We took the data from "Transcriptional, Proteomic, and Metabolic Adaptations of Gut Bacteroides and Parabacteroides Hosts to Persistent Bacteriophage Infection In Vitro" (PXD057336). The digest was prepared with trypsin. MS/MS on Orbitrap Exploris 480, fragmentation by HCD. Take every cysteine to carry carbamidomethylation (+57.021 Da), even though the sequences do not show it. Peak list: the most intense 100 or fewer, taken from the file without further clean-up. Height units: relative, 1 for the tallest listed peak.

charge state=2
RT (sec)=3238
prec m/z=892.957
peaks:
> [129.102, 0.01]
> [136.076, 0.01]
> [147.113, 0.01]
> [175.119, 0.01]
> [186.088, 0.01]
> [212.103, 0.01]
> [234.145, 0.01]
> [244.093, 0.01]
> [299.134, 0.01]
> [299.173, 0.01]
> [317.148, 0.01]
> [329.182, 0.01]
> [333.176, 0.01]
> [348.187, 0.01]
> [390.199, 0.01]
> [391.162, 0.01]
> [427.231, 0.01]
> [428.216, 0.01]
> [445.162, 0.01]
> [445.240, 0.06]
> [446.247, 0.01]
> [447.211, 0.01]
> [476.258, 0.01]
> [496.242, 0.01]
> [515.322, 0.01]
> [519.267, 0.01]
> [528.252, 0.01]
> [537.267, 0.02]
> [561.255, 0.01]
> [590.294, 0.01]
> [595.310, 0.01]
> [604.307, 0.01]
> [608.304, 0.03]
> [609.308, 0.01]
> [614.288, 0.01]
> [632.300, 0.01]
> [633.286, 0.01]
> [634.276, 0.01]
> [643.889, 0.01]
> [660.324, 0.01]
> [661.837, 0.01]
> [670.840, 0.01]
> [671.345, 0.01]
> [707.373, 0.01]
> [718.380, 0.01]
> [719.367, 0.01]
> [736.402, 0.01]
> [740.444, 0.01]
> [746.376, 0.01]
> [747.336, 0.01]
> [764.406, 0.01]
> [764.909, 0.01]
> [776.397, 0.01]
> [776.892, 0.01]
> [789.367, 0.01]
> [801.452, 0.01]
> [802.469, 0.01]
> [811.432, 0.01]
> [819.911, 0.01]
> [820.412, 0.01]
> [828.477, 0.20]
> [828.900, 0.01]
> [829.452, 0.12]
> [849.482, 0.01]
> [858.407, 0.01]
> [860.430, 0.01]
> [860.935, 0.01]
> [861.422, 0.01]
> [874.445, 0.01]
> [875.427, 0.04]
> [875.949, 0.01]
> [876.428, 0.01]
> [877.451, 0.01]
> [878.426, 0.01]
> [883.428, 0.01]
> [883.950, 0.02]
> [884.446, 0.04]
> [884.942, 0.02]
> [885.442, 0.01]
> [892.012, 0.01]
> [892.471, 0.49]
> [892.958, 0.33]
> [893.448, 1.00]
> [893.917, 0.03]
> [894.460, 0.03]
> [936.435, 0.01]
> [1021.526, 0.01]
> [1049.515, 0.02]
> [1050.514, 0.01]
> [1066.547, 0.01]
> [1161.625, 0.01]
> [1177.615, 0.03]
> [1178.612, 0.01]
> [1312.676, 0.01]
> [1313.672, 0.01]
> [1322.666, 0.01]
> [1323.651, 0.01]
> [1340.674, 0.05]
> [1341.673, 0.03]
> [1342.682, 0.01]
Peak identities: y1 +K (147.11); y2 +S (234.15); y3 +N (348.19); y4 +P (445.24); y5 +Y (608.30); y6 +K (736.40); y7 +I (849.48); y12^2+ (764.41); b5 (528.25); b7 +FN (789.37); b8 +F (936.44); b9 +I (1049.52); b10 +K (1177.62); b11 +Y (1340.67); b11^2+ (670.84); b12^2+ +P (719.37); b14^2+ +NS (819.91); y1-H2O (129.10); y4-H2O (427.23); y4-NH3 (428.22); y5-H2O (590.29); b11-H2O (1322.67); b11-NH3 (1323.65); b11-H2O^2+ (661.84); a9 (1021.53); a11 (1312.68); prec-H2O^2+ (883.95); prec-NH3^2+ (884.45); prec^2+ (892.96); internal PNS (299.13); Imm-Y (136.08); y4 13C (446.25); y5 13C (609.31); b11^2+ 13C (671.35); y12^2+ 13C (764.91); b14^2+ 13C (820.41); prec-NH3^2+ 13C (884.94); prec-NH3^2+ 13C2 (885.44); b9 13C (1050.51); b10 13C (1178.61); a11 13C (1313.67); b11 13C (1341.67); b11 13C2 (1342.68)
Top candidate: GAENRFNFIKYPNSK, confident, 99%
Mods: none
Calculated monoisotopic mass: 1783.9006 Da
Intensity explained: 28%
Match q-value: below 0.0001
Protein's organism: Bacteroides intestinalis
Stretches of unproven order: G1-E3, N4-R5, F6-N7